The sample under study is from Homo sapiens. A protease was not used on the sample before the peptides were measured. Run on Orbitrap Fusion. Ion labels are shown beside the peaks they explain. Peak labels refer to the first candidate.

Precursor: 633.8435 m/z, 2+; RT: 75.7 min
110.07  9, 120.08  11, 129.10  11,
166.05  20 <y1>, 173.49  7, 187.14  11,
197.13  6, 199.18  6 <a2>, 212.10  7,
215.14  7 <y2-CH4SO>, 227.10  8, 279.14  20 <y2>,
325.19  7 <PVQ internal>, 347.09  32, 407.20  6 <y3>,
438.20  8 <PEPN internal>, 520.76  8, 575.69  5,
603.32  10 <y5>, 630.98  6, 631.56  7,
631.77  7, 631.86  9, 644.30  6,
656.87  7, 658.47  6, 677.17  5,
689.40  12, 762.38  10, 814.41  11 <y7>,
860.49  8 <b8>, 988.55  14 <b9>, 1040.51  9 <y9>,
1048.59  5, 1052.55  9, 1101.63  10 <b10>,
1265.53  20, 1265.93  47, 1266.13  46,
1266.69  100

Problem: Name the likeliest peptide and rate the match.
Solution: LLPEPNPVQIM[+15.9949] (confident, 99%)

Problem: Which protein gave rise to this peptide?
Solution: Ribonucleoprotein PTB-binding 2 (RAVER2, Q9HCJ3), residues 334 to 344.

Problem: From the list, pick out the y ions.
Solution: y1, y2, y3, y5, y7 and y9.